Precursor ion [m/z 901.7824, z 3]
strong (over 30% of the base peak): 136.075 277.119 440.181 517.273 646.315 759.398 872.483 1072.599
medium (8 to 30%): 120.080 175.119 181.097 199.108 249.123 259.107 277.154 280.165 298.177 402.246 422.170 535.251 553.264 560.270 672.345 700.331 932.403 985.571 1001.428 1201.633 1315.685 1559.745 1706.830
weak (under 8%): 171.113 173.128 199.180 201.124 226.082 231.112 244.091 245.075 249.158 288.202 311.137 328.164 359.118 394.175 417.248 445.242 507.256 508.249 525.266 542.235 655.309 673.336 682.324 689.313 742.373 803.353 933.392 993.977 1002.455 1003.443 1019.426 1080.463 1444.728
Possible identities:
1) EFYLFPTVFDENESLLLEDNIR	99%
Mods: none
Formula: C125H183N27O40
Monoisotopic mass: 2702.3116 Da
Mass error: +5.1 ppm
Share of listed intensity explained: 87%
Organism: Homo sapiens
Residues whose order the peaks leave open: E1-F2, P6-V8
Identified fragments:
| m/z | ion |
|---|---|
| 120.080 | F immonium |
| 136.075 | Y immonium |
| 171.113 | int(PT-CO) |
| 173.128 | int(TV-CO) |
| 175.119 | y1 |
| 181.097 | int(PT-H2O) |
| 199.108 | int(PT) |
| 201.124 | int(TV) |
| 226.082 | int(EN-H2O) |
| 244.091 | int(EN) |
| 245.075 | int(DE) |
| 249.123 | a2 |
| 249.158 | int(YL-CO) |
| 259.107 | b2-H2O |
| 277.119 | b2 |
| 277.154 | int(YL) |
| 280.165 | int(PTV-H2O) |
| 288.202 | y2 |
| 298.177 | int(PTV) |
| 311.137 | int(FY) |
| 359.118 | int(DEN) |
| 402.246 | y3 |
| 422.170 | b3-H2O |
| 440.181 | b3 |
| 445.242 | int(FPTV) |
| 517.273 | y4 |
| 535.251 | b4-H2O |
| 553.264 | b4 |
| 560.270 | int(PTVFD) |
| 646.315 | y5 |
| 682.324 | b5-H2O |
| 689.313 | int(PTVFDE) |
| 700.331 | b5 |
| 742.373 | y6-NH3 |
| 759.398 | y6 |
| 872.483 | y7 |
| 985.571 | y8 |
| 993.977 | y17-NH3 2+ |
| 1072.599 | y9 |
| 1201.633 | y10 |
| 1315.685 | y11 |
| 1444.728 | y12 |
| 1559.745 | y13 |
| 1706.830 | y14 |

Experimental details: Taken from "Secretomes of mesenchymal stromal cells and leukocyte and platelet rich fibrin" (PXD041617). The analysed material came from Homo sapiens. Experimental condition: material: L-PRF conditioned medium; extract: conditioned medium, 3 kDa ultrafiltration. Proteolytic enzyme: trypsin. Instrument: LTQ Orbitrap Elite, HCD.